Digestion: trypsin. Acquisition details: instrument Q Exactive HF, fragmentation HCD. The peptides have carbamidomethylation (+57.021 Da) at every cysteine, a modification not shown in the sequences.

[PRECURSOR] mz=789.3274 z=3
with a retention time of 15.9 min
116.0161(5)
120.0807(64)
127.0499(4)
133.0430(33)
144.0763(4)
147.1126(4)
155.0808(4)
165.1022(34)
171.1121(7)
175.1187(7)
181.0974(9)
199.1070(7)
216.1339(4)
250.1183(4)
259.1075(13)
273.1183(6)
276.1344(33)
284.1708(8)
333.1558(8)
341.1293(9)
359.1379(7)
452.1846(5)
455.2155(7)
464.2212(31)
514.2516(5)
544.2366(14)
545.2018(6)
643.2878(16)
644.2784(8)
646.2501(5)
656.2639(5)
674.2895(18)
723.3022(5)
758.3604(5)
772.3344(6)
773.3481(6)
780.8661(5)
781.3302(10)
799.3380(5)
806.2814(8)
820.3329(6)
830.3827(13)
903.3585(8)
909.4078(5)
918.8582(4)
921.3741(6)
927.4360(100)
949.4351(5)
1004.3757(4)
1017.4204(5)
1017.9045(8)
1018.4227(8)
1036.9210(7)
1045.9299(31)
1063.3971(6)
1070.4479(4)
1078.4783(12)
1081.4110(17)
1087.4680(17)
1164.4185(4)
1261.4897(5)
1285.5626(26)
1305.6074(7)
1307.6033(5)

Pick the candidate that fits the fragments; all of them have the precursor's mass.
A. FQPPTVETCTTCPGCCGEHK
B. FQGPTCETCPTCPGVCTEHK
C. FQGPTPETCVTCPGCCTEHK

B, FQGPTCETCPTCPGVCTEHK.

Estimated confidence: 0.99
Marked peaks:
m/z 120.0807: imm(F)
m/z 133.0430: imm(C(cam))
m/z 147.1126: y1
m/z 155.0808: int GP
m/z 171.1121: int PT-28
m/z 181.0974: int PT-18
m/z 199.1070: int PT
m/z 259.1075: b2-17
m/z 276.1344: b2
m/z 284.1708: y2
m/z 333.1558: b3
m/z 341.1293: int PTC-18
m/z 359.1379: int PTC
m/z 455.2155: y8-18^2
m/z 464.2212: y8^2
m/z 544.2366: y9^2
m/z 643.2878: y11^2
m/z 674.2895: y5
m/z 723.3022: y12^2
m/z 820.3329: b7
m/z 830.3827: y7
m/z 903.3585: b8-18
m/z 921.3741: b8
m/z 927.4360: y8
m/z 1017.4204: y17^2
m/z 1036.9210: y18-18^2
m/z 1045.9299: y18^2
m/z 1063.3971: b9-18
m/z 1070.4479: y9-17
m/z 1081.4110: b9
m/z 1087.4680: y9
m/z 1261.4897: b11-18
m/z 1285.5626: y11